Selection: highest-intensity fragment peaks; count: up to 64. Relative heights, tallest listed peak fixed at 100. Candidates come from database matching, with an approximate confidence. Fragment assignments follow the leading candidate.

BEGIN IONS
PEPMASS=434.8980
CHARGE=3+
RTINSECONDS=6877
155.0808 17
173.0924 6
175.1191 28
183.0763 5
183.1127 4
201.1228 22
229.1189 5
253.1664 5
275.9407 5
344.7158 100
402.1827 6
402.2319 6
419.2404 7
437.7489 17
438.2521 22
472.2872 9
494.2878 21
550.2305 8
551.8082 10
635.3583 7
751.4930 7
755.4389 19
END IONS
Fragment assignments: y1 175.1191; y3 419.2404; y5^2 344.7158; y6^2 402.2319; y7^2 437.7489; y8^2 494.2878; y9^2 551.8082; b2-H2O 183.0763; a2 173.0924; internal DL-CO 201.1228; internal DL 229.1189
Rank 1: EADLADIRPFR
Match confidence: 99%
Competing matches: none close
Mods: none; Formula: C57H91N17O18; Calculated mass: 1301.6728 Da; Error: -0.5 ppm; Protein: Uncharacterized protein (PA5002, Q9HUG3); Taxon: Pseudomonas aeruginosa; Observed mass: 1301.672 Da

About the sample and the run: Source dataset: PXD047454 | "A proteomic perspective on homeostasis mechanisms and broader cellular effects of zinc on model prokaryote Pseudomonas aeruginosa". The sample comes from Pseudomonas aeruginosa PAO1. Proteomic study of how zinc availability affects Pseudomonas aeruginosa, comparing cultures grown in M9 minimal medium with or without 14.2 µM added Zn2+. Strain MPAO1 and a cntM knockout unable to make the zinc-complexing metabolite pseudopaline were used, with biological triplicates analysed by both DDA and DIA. Experimental condition: material: cells; medium: M9 minimal medium; time: 16 h (mid-log phase). The sample was digested using trypsin. The measurements were made on Q Exactive.